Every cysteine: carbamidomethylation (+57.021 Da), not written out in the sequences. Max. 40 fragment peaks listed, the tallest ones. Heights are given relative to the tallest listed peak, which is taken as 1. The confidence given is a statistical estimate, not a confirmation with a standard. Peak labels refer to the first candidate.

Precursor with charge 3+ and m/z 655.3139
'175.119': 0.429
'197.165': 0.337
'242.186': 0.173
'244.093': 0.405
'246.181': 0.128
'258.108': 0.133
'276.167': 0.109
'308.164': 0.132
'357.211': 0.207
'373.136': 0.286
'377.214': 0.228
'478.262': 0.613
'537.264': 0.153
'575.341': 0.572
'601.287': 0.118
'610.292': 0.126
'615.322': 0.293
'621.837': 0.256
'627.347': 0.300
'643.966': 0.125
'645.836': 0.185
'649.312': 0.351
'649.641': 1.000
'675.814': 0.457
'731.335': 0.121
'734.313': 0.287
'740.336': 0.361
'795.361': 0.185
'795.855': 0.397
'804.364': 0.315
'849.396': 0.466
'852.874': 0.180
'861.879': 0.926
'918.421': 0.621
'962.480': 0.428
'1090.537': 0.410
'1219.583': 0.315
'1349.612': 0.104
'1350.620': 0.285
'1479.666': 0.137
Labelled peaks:
| m/z | ion |
|---|---|
| 175.119 | y1 +R |
| 276.167 | y2 +T |
| 377.214 | y3 +T |
| 478.262 | y4 +T |
| 615.322 | y5 +H |
| 308.164 | y5++ |
| 849.396 | y7 +N[-17.0265]H |
| 962.480 | y8 +L |
| 1090.537 | y9 +Q |
| 1219.583 | y10 +E |
| 610.292 | y10++ |
| 1350.620 | y11 +M |
| 675.814 | y11++ |
| 1479.666 | y12 +E |
| 740.336 | y12++ |
| 804.364 | y13++ +Q |
| 861.879 | y14++ +D |
| 918.421 | y15++ +L |
| 242.186 | b2 +KL |
| 357.211 | b3 +D |
| 1349.612 | b11 |
| 537.264 | y9-NH3++ |
| 601.287 | y10-H2O++ |
| 731.335 | y12-H2O++ |
| 795.361 | y13-H2O++ |
| 795.855 | y13-NH3++ |
| 852.874 | y14-H2O++ |
| 649.312 | precursor-H2O+++ |
| 649.641 | precursor-NH3+++ |
| 244.093 | int(DQ) |
| 258.108 | int(QE) |
| 373.136 | int(DQE) |
Putative peptide: KLDQEMEQLN[-17.0265]HHTTTR
Estimated probability: 75%

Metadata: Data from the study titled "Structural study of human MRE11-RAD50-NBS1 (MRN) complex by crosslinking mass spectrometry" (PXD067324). The sample was obtained from Homo sapiens. Experimental condition: material: purified recombinant MRN complex with ATM and DNA; strain: Expi293F (expression host); treatment: BS3 crosslinking with 80 bp dsDNA, ATP and ATM; extract: in-gel trypsin digest. Cleaved with trypsin. Measured on Orbitrap Exploris 480. Fragment m/z values are singly charged equivalents where a charge could be assigned, and as recorded otherwise.